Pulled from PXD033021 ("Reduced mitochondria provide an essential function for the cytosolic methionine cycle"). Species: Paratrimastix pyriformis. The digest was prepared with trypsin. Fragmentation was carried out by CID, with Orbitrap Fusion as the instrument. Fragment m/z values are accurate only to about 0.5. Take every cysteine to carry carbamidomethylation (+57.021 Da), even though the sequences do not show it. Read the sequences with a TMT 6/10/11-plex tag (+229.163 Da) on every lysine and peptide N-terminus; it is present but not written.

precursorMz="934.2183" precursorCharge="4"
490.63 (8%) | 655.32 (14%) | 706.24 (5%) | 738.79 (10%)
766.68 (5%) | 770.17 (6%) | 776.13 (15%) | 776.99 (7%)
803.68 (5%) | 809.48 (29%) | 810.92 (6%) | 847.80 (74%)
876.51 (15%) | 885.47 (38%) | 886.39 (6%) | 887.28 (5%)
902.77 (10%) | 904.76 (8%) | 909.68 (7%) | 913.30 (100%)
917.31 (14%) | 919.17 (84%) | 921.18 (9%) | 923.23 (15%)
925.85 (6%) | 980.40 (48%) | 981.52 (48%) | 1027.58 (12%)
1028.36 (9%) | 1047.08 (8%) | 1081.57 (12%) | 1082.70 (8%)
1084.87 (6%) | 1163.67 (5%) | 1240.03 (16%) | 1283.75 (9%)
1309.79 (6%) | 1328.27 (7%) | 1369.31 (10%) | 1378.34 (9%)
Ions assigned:
m/z 490.63: y10^2
m/z 655.32: y7
m/z 738.79: b17^3
m/z 766.68: y21^3
m/z 776.13: b18^3
m/z 809.48: y22^3 or b19^3
m/z 847.80: b20^3
m/z 885.47: b21^3 or y17-H2O^2
m/z 980.40: y10
m/z 1027.58: b25^3
m/z 1047.08: y19-H2O^2
m/z 1081.57: y11
m/z 1082.70: y11 isotope
m/z 1309.79: y13
Best candidate: VQVTGTFFAQEADHWHELVDLTPLDGPGGPDR
Match probability: 90%
Modifications: only the fixed ones | Formula: C165[13C]4H250N43[15N]O52 | Error: +1.8 ppm | Bond coverage: 8 of 31 | Measured neutral mass: 3732.844 Da | Residues whose order the peaks leave open: V1-E11, A12-E17, P23-D25, G26-R32